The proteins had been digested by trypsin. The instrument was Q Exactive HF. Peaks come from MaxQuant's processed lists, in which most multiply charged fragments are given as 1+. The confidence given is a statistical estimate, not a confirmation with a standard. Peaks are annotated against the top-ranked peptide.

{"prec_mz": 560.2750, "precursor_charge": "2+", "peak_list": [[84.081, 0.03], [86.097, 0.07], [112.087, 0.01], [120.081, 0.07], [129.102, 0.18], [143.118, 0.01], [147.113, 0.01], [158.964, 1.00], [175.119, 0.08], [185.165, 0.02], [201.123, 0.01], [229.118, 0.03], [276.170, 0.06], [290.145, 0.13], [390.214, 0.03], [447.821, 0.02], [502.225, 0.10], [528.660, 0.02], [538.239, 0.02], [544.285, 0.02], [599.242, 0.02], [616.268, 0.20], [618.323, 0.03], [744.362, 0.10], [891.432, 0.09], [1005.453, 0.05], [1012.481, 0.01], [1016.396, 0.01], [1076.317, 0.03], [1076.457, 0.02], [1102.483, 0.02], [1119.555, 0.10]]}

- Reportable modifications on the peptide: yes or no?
  The answer is no.

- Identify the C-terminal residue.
  Arginine, written R.

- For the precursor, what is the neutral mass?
  1118.535 Da. Working: subtract the proton mass 1.00728 from the m/z, then multiply by 2.

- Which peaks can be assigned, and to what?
  84.08 is imm(K-NH3); 86.10 is imm(L/I); 112.09 is imm(R-NH3); 120.08 is imm(F); 175.12 is y1; 201.12 is a2; 229.12 is b2; 290.15 is y2; 390.21 is internal FKN; 502.23 is y4; 599.24 is y5-NH3; 616.27 is y5; 618.32 is b5; 744.36 is y6; 891.43 is y7

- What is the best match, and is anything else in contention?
  LDFKNPDDR, probability 0.99

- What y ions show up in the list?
  y1, y2, y4, y5, y6 and y7.

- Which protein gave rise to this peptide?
  Protein translocase subunit SecY (secY, A0A060HJD1), residues 108 to 116.